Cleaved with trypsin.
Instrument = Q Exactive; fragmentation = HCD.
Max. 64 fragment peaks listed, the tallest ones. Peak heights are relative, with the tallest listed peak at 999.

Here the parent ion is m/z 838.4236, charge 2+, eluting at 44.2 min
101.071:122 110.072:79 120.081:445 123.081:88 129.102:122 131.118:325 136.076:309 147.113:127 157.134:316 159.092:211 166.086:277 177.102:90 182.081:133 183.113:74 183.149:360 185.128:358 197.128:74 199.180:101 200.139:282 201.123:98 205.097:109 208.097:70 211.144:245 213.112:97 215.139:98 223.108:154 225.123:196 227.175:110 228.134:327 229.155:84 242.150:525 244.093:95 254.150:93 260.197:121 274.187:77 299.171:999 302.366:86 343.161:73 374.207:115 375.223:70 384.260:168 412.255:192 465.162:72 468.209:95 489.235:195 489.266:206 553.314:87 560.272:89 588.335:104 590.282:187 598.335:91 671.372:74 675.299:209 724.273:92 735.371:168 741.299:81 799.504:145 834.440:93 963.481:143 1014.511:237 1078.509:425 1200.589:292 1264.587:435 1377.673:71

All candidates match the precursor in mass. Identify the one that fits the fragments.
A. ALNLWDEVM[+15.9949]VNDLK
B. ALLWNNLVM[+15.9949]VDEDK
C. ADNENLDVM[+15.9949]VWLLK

The answer is A. Tally of matched b and y ions: 15 for A, 4 for B and 2 for C.

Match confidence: 0.99
What each peak is:
129.102,y1-H2O
147.113,y1
157.134,a2
159.092,imm. W
185.128,b2
260.197,y2
299.171,b3
343.161,internal NDL
375.223,y3
384.260,a4
412.255,b4
489.266,y4
588.335,y5
598.335,b5
671.372,y6-CH4SO
735.371,y6
834.440,y7
963.481,y8
1014.511,y9-CH4SO
1078.509,y9
1200.589,y10-CH4SO
1264.587,y10
1377.673,y11